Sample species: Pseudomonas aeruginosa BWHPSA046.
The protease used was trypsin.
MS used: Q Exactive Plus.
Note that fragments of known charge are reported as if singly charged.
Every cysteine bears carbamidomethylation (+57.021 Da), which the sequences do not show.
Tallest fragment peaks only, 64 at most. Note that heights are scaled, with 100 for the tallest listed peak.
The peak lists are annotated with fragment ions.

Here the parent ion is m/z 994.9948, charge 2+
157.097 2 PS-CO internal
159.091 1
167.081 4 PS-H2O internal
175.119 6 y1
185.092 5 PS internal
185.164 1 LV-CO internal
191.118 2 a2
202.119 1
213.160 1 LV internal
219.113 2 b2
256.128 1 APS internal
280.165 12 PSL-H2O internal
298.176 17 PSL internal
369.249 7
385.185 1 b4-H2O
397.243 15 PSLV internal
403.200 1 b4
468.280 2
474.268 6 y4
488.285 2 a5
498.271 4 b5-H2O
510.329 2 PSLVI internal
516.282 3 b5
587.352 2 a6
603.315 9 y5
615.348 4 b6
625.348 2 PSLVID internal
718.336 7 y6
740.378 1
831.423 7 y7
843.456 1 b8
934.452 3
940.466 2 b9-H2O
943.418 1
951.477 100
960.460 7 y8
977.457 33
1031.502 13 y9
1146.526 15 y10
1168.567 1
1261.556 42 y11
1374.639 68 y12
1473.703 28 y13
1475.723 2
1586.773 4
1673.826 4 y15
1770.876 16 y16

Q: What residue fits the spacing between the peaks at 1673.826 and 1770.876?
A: Spacing 97.050 -> proline (P), residue mass 97.053.

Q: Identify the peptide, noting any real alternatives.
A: FAPSLVIDDAEIDEGLER [secure]

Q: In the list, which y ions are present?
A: y1, y4, y5, y6, y7, y8, y9, y10, y11, y12, y13, y15 and y16.

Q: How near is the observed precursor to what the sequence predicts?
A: Calculated m/z 994.9942 implies an error of +0.6 ppm.

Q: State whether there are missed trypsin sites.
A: Zero.

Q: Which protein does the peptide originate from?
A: Succinylornithine transaminase/acetylornithine aminotransferase (aruC, O30508), residues 378 to 395.